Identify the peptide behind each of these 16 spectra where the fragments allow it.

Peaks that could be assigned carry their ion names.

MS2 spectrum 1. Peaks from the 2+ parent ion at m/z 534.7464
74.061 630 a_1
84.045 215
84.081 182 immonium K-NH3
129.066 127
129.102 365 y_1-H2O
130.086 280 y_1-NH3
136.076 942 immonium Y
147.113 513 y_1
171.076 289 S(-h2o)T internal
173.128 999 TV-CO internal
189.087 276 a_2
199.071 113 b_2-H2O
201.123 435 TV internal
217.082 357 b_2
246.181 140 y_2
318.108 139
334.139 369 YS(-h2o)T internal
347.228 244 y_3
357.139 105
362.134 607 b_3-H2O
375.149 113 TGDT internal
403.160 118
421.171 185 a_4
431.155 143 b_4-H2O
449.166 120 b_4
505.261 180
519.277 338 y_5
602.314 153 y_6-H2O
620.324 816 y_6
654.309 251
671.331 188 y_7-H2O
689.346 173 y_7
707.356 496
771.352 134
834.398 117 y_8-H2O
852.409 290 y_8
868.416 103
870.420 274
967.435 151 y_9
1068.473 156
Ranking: {"TDYS(-h2o)TGDTVK": "weak, 45%", "TDYST(-h2o)GDTVK": "very weak, 15%", "something else": "weak, 40%"}
The fragments leave the site open.

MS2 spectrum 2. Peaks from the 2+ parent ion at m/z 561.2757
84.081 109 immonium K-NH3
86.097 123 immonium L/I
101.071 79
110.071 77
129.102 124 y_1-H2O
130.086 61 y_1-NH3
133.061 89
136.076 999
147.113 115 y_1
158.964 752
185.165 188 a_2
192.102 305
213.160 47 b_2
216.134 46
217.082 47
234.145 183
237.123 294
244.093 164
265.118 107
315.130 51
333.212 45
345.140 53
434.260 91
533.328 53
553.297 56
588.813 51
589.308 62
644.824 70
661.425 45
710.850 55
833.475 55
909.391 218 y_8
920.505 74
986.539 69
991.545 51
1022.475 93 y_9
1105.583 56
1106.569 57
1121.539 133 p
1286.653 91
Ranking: {"VIDNTPTPDK, carrying a sodium ion in place of a proton (+21.982 Da) at an undetermined site": "weak, 40%", "something else": "weak, 60%"}

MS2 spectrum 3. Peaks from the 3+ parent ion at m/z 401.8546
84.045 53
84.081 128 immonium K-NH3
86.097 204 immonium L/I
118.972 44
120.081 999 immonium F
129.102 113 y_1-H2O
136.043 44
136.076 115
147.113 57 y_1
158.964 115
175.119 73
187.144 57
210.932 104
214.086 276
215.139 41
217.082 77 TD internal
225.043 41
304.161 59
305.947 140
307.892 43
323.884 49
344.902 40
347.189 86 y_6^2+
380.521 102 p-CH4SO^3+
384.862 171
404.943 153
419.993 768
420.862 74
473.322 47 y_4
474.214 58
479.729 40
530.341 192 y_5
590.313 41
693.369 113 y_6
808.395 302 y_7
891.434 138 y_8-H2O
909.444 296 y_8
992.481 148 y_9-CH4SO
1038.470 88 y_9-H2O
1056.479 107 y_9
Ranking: {"FM(ox)TDM(diox)GGLRK": "strong, 90%"}
Mods: oxidation on M2 and dioxidation on M5; Calculated monoisotopic mass: 1202.5424 Da; Species: Nitrososphaera viennensis

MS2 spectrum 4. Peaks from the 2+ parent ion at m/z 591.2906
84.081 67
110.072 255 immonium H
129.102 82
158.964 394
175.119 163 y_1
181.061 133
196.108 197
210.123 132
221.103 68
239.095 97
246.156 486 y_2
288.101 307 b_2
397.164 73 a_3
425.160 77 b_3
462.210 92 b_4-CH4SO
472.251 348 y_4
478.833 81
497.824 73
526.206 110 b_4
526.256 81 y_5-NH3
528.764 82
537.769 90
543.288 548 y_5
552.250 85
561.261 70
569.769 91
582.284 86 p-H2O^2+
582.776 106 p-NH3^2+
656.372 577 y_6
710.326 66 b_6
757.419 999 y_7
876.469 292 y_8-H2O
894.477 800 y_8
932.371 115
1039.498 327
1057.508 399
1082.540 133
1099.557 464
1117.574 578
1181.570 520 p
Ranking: {"(+26)-NM(ox)HTIAPEAR": "strong, 90%"}
Mods: an acetaldehyde adduct on the N-terminus and oxidation on M2; Calculated monoisotopic mass: 1180.5659 Da; Species: Nitrososphaera viennensis

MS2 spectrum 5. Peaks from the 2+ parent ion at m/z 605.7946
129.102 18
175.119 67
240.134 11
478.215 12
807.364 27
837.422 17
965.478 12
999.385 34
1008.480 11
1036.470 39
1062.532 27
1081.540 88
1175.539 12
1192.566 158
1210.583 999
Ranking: unknown

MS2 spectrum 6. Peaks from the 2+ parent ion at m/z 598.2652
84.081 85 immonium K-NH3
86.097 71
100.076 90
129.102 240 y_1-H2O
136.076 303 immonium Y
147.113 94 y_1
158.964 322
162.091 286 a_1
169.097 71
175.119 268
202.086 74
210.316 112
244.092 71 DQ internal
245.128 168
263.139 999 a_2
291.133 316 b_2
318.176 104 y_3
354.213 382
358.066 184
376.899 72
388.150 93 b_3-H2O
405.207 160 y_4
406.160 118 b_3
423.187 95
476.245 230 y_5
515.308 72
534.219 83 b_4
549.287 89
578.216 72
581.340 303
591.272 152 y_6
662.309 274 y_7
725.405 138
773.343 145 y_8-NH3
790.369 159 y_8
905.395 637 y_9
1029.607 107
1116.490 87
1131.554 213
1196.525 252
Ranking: {"(+26)-YTDQADASGNK": "strong, 85%", "something else": "very weak, 15%"}
Mods: an acetaldehyde adduct on the N-terminus; Calculated monoisotopic mass: 1194.5153 Da; Species: Nitrososphaera viennensis

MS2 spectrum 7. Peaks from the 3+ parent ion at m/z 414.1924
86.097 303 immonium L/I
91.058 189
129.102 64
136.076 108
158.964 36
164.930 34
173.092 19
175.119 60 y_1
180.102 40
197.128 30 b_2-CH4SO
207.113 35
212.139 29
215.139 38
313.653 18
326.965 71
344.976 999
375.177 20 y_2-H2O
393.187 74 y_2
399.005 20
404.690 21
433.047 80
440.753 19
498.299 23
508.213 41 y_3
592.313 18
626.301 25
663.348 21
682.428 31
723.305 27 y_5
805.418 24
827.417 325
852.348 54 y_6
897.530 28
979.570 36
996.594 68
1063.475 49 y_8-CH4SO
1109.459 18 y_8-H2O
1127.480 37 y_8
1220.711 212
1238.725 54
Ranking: {"IM(ox)KETNDW(diox)R": "moderate, 75%", "something else": "very weak, 25%"}

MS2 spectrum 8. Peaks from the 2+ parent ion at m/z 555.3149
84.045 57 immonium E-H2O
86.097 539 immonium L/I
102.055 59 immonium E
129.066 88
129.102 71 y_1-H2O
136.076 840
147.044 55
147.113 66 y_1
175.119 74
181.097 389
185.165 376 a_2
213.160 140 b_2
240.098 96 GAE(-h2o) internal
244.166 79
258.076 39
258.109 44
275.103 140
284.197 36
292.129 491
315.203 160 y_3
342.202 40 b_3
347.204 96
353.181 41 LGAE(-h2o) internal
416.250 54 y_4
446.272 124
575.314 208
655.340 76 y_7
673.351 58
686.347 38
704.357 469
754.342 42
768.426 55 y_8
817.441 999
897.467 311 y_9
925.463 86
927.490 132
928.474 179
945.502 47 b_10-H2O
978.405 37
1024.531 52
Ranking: {"LVELGAE(-h2o)TPAK": "moderate, 70%", "something else": "very weak, 30%"}

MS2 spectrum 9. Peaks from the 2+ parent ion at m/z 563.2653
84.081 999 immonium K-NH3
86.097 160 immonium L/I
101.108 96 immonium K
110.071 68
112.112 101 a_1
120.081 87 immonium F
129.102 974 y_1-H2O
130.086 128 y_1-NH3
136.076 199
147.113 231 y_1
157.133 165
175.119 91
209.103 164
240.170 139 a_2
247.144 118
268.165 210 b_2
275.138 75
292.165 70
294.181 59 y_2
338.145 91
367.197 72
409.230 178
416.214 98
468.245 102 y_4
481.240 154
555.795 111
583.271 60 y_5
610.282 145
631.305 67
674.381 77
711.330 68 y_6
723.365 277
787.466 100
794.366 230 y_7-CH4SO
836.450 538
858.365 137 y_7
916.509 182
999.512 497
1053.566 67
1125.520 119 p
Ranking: {"(+26)-LQM(ox)QDSSFK": "strong, 90%"}
Mods: an acetaldehyde adduct on the N-terminus and oxidation on M3; Calculated monoisotopic mass: 1124.5172 Da; Species: Nitrososphaera viennensis

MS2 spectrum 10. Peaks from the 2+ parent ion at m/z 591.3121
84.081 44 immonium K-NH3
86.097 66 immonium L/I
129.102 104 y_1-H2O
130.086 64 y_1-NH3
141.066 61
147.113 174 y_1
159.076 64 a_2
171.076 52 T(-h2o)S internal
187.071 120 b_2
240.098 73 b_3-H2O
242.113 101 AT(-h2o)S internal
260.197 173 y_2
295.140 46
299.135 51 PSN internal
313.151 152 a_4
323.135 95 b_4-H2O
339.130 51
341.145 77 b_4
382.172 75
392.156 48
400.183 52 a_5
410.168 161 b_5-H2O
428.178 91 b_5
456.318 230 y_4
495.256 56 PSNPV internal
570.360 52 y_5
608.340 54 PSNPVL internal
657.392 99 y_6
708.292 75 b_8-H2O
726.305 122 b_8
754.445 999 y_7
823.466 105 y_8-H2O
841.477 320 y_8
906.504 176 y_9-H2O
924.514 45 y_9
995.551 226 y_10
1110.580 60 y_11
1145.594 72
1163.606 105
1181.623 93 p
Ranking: {"ADAT(-h2o)SPSNPVLK": "strong, 90%"}
Mods: dehydration on T4; Calculated monoisotopic mass: 1180.6088 Da; Species: Nitrososphaera viennensis

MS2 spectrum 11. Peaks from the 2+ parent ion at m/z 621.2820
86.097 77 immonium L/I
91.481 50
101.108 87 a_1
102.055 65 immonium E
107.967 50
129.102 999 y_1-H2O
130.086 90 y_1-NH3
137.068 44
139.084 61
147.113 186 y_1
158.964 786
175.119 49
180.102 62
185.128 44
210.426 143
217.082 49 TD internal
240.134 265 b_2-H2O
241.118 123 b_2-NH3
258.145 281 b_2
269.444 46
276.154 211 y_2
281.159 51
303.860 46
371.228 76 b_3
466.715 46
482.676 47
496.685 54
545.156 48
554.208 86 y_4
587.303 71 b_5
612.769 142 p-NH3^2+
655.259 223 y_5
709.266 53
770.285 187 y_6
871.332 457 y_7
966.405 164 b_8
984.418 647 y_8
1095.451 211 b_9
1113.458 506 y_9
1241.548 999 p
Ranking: {"KELTDTM(diox)DEK": "strong, 90%"}
Mods: dioxidation on M7; Calculated monoisotopic mass: 1240.5493 Da; Species: Nitrososphaera viennensis

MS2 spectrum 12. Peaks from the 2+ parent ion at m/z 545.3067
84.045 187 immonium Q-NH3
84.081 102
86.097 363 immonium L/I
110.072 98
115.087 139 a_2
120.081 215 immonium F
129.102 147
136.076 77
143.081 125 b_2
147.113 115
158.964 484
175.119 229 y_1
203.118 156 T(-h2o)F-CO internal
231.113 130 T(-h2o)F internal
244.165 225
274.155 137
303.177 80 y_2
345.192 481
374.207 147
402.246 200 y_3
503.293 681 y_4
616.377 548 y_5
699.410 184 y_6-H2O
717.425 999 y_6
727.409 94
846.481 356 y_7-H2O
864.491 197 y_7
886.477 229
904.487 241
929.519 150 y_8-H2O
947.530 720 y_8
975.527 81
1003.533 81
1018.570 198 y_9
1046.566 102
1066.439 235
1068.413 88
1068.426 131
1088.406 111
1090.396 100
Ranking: {"AAT(-h2o)FTLTVQR": "moderate, 70%", "AATFT(-h2o)LTVQR": "very weak, 15%", "something else": "very weak, 15%"}
The fragments leave the site open.
Species: Nitrososphaera viennensis

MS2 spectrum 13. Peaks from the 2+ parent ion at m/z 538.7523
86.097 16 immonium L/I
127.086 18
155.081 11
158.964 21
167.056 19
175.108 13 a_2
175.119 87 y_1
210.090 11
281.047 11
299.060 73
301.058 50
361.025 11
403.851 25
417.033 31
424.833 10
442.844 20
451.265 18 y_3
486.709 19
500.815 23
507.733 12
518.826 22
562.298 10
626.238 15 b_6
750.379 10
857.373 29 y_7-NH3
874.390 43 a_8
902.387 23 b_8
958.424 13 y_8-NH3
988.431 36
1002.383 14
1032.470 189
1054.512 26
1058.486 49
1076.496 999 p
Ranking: {"TTSGQEYIR plus a sodium ion in place of a proton (+21.982 Da), site not determined": "weak, 40%", "something else": "weak, 60%"}

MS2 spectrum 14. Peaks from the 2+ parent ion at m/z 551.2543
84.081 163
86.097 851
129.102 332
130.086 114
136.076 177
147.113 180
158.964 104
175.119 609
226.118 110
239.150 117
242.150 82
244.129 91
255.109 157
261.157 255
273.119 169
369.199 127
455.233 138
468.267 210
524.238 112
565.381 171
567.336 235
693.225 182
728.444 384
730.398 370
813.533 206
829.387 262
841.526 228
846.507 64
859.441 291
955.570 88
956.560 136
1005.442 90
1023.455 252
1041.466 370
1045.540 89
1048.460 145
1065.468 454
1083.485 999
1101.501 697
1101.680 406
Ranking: none found

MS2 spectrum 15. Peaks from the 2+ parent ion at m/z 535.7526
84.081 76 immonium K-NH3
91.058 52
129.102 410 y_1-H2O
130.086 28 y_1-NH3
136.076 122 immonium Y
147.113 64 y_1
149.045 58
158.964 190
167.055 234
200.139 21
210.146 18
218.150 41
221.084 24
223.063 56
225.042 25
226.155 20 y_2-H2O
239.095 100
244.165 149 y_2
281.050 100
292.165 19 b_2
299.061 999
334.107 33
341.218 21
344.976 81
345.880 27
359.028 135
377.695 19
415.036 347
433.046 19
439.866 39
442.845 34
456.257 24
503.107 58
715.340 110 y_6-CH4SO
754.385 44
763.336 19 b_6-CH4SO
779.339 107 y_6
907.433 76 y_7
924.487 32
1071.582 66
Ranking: {"YKDM(ox)AW(ox)PK": "weak, 40%", "something else": "weak, 60%"}

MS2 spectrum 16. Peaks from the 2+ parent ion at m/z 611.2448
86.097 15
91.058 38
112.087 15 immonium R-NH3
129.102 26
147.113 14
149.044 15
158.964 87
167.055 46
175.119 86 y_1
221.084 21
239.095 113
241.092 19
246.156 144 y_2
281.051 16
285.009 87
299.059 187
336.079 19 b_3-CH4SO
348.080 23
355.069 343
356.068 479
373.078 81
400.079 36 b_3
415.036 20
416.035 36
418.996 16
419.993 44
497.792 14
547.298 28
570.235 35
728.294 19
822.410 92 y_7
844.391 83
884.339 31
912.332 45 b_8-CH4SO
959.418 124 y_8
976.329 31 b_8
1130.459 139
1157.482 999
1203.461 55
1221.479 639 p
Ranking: {"M(ox)DDVGYQEAR with a sodium ion in place of a proton (+21.982 Da) (unlocalised)": "weak, 40%", "something else": "weak, 60%"}

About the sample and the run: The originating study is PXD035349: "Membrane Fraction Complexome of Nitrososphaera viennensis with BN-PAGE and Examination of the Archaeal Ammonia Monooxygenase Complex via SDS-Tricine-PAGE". The biological source of the sample is Nitrososphaera viennensis EN76. The study characterises the membrane protein complexes of the ammonia-oxidizing archaeon Nitrososphaera viennensis to determine the subunit composition of the ammonia monooxygenase (AMO) complex. Membrane proteins from bioreactor-grown cells were separated by blue native PAGE, and gel bands were analysed by proteomics. The main AMO band was further resolved by SDS-Tricine-PAGE, and an AmoC band was digested with trypsin, chymotrypsin or GluC to distinguish AmoC homologs. Digest: trypsin. The peptides were measured on Q Exactive HF. Processing: isotope clusters collapsed and converted to charge 1; other peaks left as measured.